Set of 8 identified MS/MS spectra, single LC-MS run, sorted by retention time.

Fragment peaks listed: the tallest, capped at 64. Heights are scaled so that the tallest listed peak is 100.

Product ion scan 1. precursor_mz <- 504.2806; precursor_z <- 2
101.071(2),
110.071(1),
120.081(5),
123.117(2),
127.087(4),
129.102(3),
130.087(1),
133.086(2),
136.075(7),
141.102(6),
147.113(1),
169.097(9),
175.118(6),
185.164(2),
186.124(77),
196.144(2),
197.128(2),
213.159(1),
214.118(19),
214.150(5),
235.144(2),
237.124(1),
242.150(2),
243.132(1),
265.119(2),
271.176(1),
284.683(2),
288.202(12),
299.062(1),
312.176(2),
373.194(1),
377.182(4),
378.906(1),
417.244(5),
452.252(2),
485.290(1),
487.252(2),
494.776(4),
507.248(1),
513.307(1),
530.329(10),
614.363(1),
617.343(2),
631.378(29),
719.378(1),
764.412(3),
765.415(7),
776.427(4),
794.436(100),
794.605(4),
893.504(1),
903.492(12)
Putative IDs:
1. NVYTLEIR (confident, 99%)
Monoisotopic mass: 1006.5447 Da
Matched intensity: 73%
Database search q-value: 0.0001
Matched peaks:
101.071(2) ?,
110.071(1) ?,
120.081(5) ?,
123.117(2) ?,
127.087(4) ?,
129.102(3) ?,
130.087(1) ?,
133.086(2) ?,
136.075(7) immonium Y,
141.102(6) ?,
147.113(1) ?,
169.097(9) ?,
175.118(6) y1,
185.164(2) ?,
186.124(77) a2,
196.144(2) ?,
197.128(2) ?,
213.159(1) ?,
214.118(19) b2,
214.150(5) ?,
235.144(2) ?,
237.124(1) internal YT-CO,
242.150(2) ?,
243.132(1) internal LE,
265.119(2) internal YT,
271.176(1) y2-NH3,
284.683(2) ?,
288.202(12) y2,
299.062(1) ?,
312.176(2) ?,
373.194(1) ?,
377.182(4) b3,
378.906(1) ?,
417.244(5) y3,
452.252(2) ?,
485.290(1) ?,
487.252(2) ?,
494.776(4) ?,
507.248(1) ?,
513.307(1) y4-NH3,
530.329(10) y4,
614.363(1) ?,
617.343(2) ?,
631.378(29) y5,
719.378(1) ?,
764.412(3) ?,
765.415(7) ?,
776.427(4) y6-H2O,
794.436(100) y6,
794.605(4) ?,
893.504(1) y7,
903.492(12) ?

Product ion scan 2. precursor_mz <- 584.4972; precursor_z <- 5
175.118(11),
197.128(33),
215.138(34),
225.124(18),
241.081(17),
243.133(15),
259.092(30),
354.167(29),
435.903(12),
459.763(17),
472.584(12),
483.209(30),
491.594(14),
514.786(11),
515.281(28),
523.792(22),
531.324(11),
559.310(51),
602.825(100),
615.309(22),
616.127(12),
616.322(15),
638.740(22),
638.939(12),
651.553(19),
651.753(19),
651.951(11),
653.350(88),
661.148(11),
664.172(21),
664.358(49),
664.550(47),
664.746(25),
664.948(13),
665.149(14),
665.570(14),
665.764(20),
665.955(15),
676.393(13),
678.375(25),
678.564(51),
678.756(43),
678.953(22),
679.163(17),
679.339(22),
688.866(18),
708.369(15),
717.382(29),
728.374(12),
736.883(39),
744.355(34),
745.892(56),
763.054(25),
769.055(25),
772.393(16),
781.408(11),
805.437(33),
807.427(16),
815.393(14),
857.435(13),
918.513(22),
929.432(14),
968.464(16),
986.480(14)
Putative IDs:
1. ELEEISERLEEAGGATSAQIEMNKKR (confident, 99%)
Monoisotopic mass: 2917.4451 Da
Matched intensity: 52%
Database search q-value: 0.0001
Matched peaks:
175.118(11) y1,
197.128(33) ?,
215.138(34) a2,
225.124(18) b2-H2O,
241.081(17) internal EE-H2O,
243.133(15) b2,
259.092(30) internal EE,
354.167(29) b3-H2O,
435.903(12) y11^3,
459.763(17) y7^2,
472.584(12) ?,
483.209(30) b4-H2O,
491.594(14) ?,
514.786(11) y8-H2O^2,
515.281(28) y8-NH3^2,
523.792(22) y8^2,
531.324(11) ?,
559.310(51) y9^2,
602.825(100) y10^2,
615.309(22) ?,
616.127(12) ?,
616.322(15) ?,
638.740(22) ?,
638.939(12) ?,
651.553(19) ?,
651.753(19) ?,
651.951(11) ?,
653.350(88) y11^2,
661.148(11) ?,
664.172(21) ?,
664.358(49) ?,
664.550(47) ?,
664.746(25) ?,
664.948(13) ?,
665.149(14) ?,
665.570(14) ?,
665.764(20) ?,
665.955(15) ?,
676.393(13) y5,
678.375(25) ?,
678.564(51) ?,
678.756(43) ?,
678.953(22) ?,
679.163(17) ?,
679.339(22) ?,
688.866(18) y12^2,
708.369(15) y13-H2O^2,
717.382(29) y13^2,
728.374(12) ?,
736.883(39) y14-H2O^2,
744.355(34) ?,
745.892(56) y14^2,
763.054(25) ?,
769.055(25) y21^3,
772.393(16) ?,
781.408(11) y15^2,
805.437(33) y6,
807.427(16) ?,
815.393(14) ?,
857.435(13) ?,
918.513(22) y7,
929.432(14) ?,
968.464(16) b8-H2O,
986.480(14) b8

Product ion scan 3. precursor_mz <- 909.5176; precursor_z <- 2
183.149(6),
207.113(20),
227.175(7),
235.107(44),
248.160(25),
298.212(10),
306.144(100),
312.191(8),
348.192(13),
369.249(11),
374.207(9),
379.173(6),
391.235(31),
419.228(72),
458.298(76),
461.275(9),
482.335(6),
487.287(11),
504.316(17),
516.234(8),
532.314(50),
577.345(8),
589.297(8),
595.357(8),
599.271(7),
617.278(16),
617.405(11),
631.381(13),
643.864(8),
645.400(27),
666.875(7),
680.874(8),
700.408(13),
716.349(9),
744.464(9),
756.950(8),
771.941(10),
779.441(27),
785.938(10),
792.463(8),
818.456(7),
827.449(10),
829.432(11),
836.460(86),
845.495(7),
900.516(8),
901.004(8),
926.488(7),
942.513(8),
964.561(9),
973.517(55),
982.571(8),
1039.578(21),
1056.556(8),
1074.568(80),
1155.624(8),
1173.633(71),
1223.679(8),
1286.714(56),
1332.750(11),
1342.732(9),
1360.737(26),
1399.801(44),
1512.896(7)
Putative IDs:
1. AYAILLVTHGPSHPITK (confident, 99%)
Monoisotopic mass: 1817.0200 Da
Matched intensity: 88%
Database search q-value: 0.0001
Matched peaks:
183.149(6) ?,
207.113(20) a2,
227.175(7) internal IL,
235.107(44) b2,
248.160(25) y2,
298.212(10) internal AIL,
306.144(100) b3,
312.191(8) internal PIT,
348.192(13) internal YAI,
369.249(11) ?,
374.207(9) ?,
379.173(6) internal HGPS,
391.235(31) a4,
419.228(72) b4,
458.298(76) y4,
461.275(9) internal YAIL,
482.335(6) ?,
487.287(11) ?,
504.316(17) a5,
516.234(8) ?,
532.314(50) b5,
577.345(8) y5-H2O,
589.297(8) ?,
595.357(8) y5,
599.271(7) ?,
617.278(16) ?,
617.405(11) a6,
631.381(13) ?,
643.864(8) y12^2,
645.400(27) b6,
666.875(7) ?,
680.874(8) b13^2,
700.408(13) y13^2,
716.349(9) ?,
744.464(9) b7,
756.950(8) y14^2,
771.941(10) ?,
779.441(27) y7,
785.938(10) b15^2,
792.463(8) y15^2,
818.456(7) y8-H2O,
827.449(10) b16-H2O^2,
829.432(11) ?,
836.460(86) y8,
845.495(7) ?,
900.516(8) prec-H2O^2,
901.004(8) prec-NH3^2,
926.488(7) ?,
942.513(8) ?,
964.561(9) b9-H2O,
973.517(55) y9,
982.571(8) b9,
1039.578(21) b10,
1056.556(8) y10-H2O,
1074.568(80) y10,
1155.624(8) y11-H2O,
1173.633(71) y11,
1223.679(8) b12,
1286.714(56) y12,
1332.750(11) ?,
1342.732(9) b13-H2O,
1360.737(26) b13,
1399.801(44) y13,
1512.896(7) y14

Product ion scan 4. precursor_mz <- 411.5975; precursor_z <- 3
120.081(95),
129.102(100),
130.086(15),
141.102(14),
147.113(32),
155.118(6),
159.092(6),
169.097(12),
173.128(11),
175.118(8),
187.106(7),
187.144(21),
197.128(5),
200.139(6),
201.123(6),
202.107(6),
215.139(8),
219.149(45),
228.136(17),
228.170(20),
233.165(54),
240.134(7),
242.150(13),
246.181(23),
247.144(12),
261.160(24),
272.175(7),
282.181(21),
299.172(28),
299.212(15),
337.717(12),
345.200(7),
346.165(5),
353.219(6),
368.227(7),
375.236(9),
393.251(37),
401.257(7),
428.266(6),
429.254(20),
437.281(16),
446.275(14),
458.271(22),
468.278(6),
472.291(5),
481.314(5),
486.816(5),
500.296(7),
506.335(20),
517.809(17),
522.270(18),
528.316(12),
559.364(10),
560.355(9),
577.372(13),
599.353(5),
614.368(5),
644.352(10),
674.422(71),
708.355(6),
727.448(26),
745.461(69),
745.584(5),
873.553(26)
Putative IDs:
1. LFVKAPAIFVK (confident, 99%)
Monoisotopic mass: 1231.7693 Da
Matched intensity: 73%
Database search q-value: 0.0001
Matched peaks:
120.081(95) immonium F,
129.102(100) y1-H2O,
130.086(15) y1-NH3,
141.102(14) internal AP-CO,
147.113(32) y1,
155.118(6) ?,
159.092(6) ?,
169.097(12) internal AP,
173.128(11) ?,
175.118(8) ?,
187.106(7) ?,
187.144(21) ?,
197.128(5) y3^2,
200.139(6) internal KA,
201.123(6) ?,
202.107(6) ?,
215.139(8) ?,
219.149(45) internal FV-CO,
228.136(17) ?,
228.170(20) y2-H2O,
233.165(54) a2,
240.134(7) internal APA,
242.150(13) ?,
246.181(23) y2,
247.144(12) internal FV,
261.160(24) b2,
272.175(7) ?,
282.181(21) internal PAI,
299.172(28) ?,
299.212(15) ?,
337.717(12) y6^2,
345.200(7) ?,
346.165(5) ?,
353.219(6) internal APAI,
368.227(7) internal KAPA,
375.236(9) y3-H2O,
393.251(37) y3,
401.257(7) ?,
428.266(6) ?,
429.254(20) ?,
437.281(16) y8^2,
446.275(14) internal FVKA,
458.271(22) ?,
468.278(6) ?,
472.291(5) ?,
481.314(5) ?,
486.816(5) y9^2,
500.296(7) ?,
506.335(20) y4,
517.809(17) ?,
522.270(18) ?,
528.316(12) internal PAIFV,
559.364(10) b5,
560.355(9) y10^2,
577.372(13) y5,
599.353(5) ?,
614.368(5) ?,
644.352(10) ?,
674.422(71) y6,
708.355(6) ?,
727.448(26) b7,
745.461(69) y7,
745.584(5) ?,
873.553(26) y8

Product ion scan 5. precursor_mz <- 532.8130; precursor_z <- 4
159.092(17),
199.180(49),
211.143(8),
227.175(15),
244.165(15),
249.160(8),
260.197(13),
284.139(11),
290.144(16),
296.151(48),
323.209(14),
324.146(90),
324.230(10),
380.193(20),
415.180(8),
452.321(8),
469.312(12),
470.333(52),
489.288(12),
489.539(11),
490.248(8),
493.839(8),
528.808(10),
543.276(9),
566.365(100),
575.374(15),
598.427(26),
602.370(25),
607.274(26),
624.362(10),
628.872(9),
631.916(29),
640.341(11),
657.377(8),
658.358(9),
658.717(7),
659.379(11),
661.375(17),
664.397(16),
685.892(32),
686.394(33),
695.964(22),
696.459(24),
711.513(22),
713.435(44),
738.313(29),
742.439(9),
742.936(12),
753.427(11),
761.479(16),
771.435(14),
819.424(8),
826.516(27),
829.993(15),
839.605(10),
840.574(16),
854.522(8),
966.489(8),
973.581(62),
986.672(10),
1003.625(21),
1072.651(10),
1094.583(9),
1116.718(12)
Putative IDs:
1. HWPWMKLYFKIKPLLK (confident, 99%)
Monoisotopic mass: 2127.2220 Da
Matched intensity: 43%
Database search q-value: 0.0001
Matched peaks:
159.092(17) immonium W,
199.180(49) ?,
211.143(8) ?,
227.175(15) ?,
244.165(15) ?,
249.160(8) ?,
260.197(13) y2,
284.139(11) ?,
290.144(16) ?,
296.151(48) a2,
323.209(14) ?,
324.146(90) b2,
324.230(10) internal PLL,
380.193(20) ?,
415.180(8) internal PWM,
452.321(8) y4-H2O,
469.312(12) ?,
470.333(52) y4,
489.288(12) ?,
489.539(11) ?,
490.248(8) b7^2,
493.839(8) y8^2,
528.808(10) ?,
543.276(9) internal PWMK,
566.365(100) ?,
575.374(15) y9^2,
598.427(26) y5,
602.370(25) y14^3,
607.274(26) b4,
624.362(10) ?,
628.872(9) ?,
631.916(29) y10^2,
640.341(11) ?,
657.377(8) ?,
658.358(9) ?,
658.717(7) ?,
659.379(11) ?,
661.375(17) b15^3,
664.397(16) y15^3,
685.892(32) ?,
686.394(33) ?,
695.964(22) y11^2,
696.459(24) ?,
711.513(22) y6,
713.435(44) ?,
738.313(29) b5,
742.439(9) ?,
742.936(12) ?,
753.427(11) ?,
761.479(16) y12^2,
771.435(14) ?,
819.424(8) internal PWMKLY,
826.516(27) ?,
829.993(15) ?,
839.605(10) y7,
840.574(16) ?,
854.522(8) y13^2,
966.489(8) ?,
973.581(62) ?,
986.672(10) y8,
1003.625(21) ?,
1072.651(10) ?,
1094.583(9) ?,
1116.718(12) ?

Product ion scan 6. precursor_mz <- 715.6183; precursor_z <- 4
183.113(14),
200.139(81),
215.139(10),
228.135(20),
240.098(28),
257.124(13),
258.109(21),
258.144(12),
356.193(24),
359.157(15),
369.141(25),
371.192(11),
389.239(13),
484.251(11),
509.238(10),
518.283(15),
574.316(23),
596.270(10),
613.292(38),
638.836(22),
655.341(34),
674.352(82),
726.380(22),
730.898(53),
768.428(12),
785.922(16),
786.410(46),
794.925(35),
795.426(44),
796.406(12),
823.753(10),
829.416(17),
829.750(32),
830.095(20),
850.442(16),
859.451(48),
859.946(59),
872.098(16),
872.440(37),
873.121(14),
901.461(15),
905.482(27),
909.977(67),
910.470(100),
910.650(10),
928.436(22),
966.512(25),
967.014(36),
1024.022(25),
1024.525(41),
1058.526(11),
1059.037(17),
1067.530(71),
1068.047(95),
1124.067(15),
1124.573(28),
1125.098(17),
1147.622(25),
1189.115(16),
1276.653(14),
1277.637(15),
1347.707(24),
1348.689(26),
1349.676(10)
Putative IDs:
1. NLQQEISDLTEQIAEGGKHIHELEK (confident, 99%)
Monoisotopic mass: 2858.4410 Da
Matched intensity: 73%
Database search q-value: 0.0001
Matched peaks:
183.113(14) ?,
200.139(81) a2,
215.139(10) internal LT,
228.135(20) b2,
240.098(28) internal QE-H2O,
257.124(13) internal QQ,
258.109(21) internal QE,
258.144(12) y2-H2O,
356.193(24) b3,
359.157(15) internal TEQ,
369.141(25) ?,
371.192(11) internal QEI,
389.239(13) y3,
484.251(11) b4,
509.238(10) internal HELE,
518.283(15) y4,
574.316(23) y10^2,
596.270(10) b5-NH3,
613.292(38) b5,
638.836(22) y11^2,
655.341(34) y5,
674.352(82) y12^2,
726.380(22) b6,
730.898(53) y13^2,
768.428(12) y6,
785.922(16) y14-H2O^2,
786.410(46) y14-NH3^2,
794.925(35) y14^2,
795.426(44) y14^2 M+1,
796.406(12) ?,
823.753(10) ?,
829.416(17) ?,
829.750(32) ?,
830.095(20) ?,
850.442(16) y15-H2O^2,
859.451(48) y15^2,
859.946(59) y15^2 M+1,
872.098(16) ?,
872.440(37) ?,
873.121(14) ?,
901.461(15) y16-NH3^2,
905.482(27) y7,
909.977(67) y16^2,
910.470(100) ?,
910.650(10) ?,
928.436(22) b8,
966.512(25) y17^2,
967.014(36) y17^2 M+1,
1024.022(25) y18^2,
1024.525(41) y18^2 M+1,
1058.526(11) y19-H2O^2,
1059.037(17) y19-NH3^2,
1067.530(71) y19^2,
1068.047(95) ?,
1124.067(15) y20^2,
1124.573(28) b10-H2O,
1125.098(17) ?,
1147.622(25) y10,
1189.115(16) ?,
1276.653(14) y11,
1277.637(15) ?,
1347.707(24) y12,
1348.689(26) ?,
1349.676(10) ?

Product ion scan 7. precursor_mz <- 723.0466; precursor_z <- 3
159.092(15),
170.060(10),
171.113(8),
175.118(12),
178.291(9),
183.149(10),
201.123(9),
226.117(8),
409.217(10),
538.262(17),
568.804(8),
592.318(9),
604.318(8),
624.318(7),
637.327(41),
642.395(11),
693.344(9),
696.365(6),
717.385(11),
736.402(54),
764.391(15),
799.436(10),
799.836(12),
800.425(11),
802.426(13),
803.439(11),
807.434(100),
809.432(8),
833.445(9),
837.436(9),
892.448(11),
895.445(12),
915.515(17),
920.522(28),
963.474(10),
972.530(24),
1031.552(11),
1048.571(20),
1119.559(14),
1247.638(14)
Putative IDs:
1. KPFLGVC(+57.02)LGM(+15.99)QLAVVEFSR (fairly confident, 90%)
Monoisotopic mass: 2166.1330 Da
Matched intensity: 65%
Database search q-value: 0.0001
Matched peaks:
159.092(15) ?,
170.060(10) ?,
171.113(8) internal LG,
175.118(12) y1,
178.291(9) ?,
183.149(10) ?,
201.123(9) ?,
226.117(8) ?,
409.217(10) y3,
538.262(17) y4,
568.804(8) ?,
592.318(9) ?,
604.318(8) ?,
624.318(7) b11^2,
637.327(41) y5,
642.395(11) b6,
693.344(9) ?,
696.365(6) ?,
717.385(11) prec-NH3^3,
736.402(54) y6,
764.391(15) ?,
799.436(10) ?,
799.836(12) ?,
800.425(11) ?,
802.426(13) b7,
803.439(11) ?,
807.434(100) y7,
809.432(8) ?,
833.445(9) ?,
837.436(9) ?,
892.448(11) ?,
895.445(12) ?,
915.515(17) b8,
920.522(28) y8,
963.474(10) ?,
972.530(24) b9,
1031.552(11) y9-NH3,
1048.571(20) y9,
1119.559(14) b10,
1247.638(14) b11

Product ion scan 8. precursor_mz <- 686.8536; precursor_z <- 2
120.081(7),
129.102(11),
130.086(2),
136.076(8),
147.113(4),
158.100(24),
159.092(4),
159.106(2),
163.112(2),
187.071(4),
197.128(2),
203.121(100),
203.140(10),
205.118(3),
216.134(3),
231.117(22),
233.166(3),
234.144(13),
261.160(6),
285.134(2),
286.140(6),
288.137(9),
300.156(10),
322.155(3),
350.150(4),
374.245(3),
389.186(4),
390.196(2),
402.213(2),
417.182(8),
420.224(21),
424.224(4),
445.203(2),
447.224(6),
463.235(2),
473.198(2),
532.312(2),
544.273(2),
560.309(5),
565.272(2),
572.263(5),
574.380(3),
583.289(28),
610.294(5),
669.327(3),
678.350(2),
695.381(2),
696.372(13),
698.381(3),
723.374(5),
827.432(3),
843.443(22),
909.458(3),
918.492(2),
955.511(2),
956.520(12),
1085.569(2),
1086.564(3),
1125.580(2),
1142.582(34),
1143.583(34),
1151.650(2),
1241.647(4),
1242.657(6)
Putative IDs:
1. MVGEIFIYWSK (confident, 99%)
Monoisotopic mass: 1371.6897 Da
Matched intensity: 81%
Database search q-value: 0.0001
Matched peaks:
120.081(7) immonium F,
129.102(11) y1-H2O,
130.086(2) y1-NH3,
136.076(8) immonium Y,
147.113(4) y1,
158.100(24) ?,
159.092(4) immonium W,
159.106(2) ?,
163.112(2) ?,
187.071(4) internal GE,
197.128(2) ?,
203.121(100) a2,
203.140(10) ?,
205.118(3) ?,
216.134(3) y2-H2O,
231.117(22) b2,
233.166(3) internal IF-CO,
234.144(13) y2,
261.160(6) internal IF,
285.134(2) ?,
286.140(6) internal VGE,
288.137(9) b3,
300.156(10) internal GEI,
322.155(3) internal YW-CO,
350.150(4) internal YW,
374.245(3) internal IFI,
389.186(4) a4,
390.196(2) ?,
402.213(2) y3-H2O,
417.182(8) b4,
420.224(21) y3,
424.224(4) internal FIY,
445.203(2) ?,
447.224(6) internal GEIF,
463.235(2) internal IYW,
473.198(2) ?,
532.312(2) ?,
544.273(2) ?,
560.309(5) ?,
565.272(2) y4-H2O,
572.263(5) ?,
574.380(3) ?,
583.289(28) y4,
610.294(5) ?,
669.327(3) ?,
678.350(2) ?,
695.381(2) ?,
696.372(13) y5,
698.381(3) ?,
723.374(5) ?,
827.432(3) ?,
843.443(22) y6,
909.458(3) ?,
918.492(2) ?,
955.511(2) ?,
956.520(12) y7,
1085.569(2) y8,
1086.564(3) y8 M+1,
1125.580(2) ?,
1142.582(34) y9,
1143.583(34) y9 M+1,
1151.650(2) ?,
1241.647(4) y10,
1242.657(6) y10 M+1

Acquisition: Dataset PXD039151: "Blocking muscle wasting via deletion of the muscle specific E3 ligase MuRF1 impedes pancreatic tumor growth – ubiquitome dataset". This sample is of Mus musculus origin. The sample: material: tibialis anterior muscle (pooled); extract: diGly (K-ε-GG) ubiquitin remnant peptide enrichment. Digestion: trypsin. Peptides were fragmented with HCD and the spectra were recorded on Orbitrap Fusion Lumos.